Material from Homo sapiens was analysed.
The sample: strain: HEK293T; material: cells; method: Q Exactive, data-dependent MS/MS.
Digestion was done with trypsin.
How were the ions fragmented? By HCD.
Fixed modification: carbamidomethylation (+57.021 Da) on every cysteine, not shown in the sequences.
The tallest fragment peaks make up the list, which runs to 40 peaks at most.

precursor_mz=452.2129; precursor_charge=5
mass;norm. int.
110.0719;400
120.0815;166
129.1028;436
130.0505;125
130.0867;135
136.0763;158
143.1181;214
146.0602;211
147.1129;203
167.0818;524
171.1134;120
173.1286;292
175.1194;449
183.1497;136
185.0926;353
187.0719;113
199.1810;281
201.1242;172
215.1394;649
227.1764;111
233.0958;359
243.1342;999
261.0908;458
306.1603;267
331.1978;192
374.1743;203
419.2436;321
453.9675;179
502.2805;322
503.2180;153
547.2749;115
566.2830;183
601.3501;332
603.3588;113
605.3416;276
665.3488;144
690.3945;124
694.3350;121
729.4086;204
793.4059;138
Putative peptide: LEMEMEAARHEHQVM(+15.99)LMR [98%]
Modified residues: oxidation on M15
Chemical formula: C92H153N29O29S4
Cleavages seen: 9 of 17
Residues whose order the peaks leave open: L1-E2, M5-H12
Explained peaks: 110.0719 is H immonium; 175.1194 is y1; 215.1394 is a2; 243.1342 is b2; 306.1603 is y2; 374.1743 is b3; 419.2436 is y3; 502.2805 is y4-CH4SO; 503.2180 is b4; 566.2830 is y4; 601.3501 is y5-CH4SO; 665.3488 is y5; 729.4086 is y6-CH4SO; 793.4059 is y6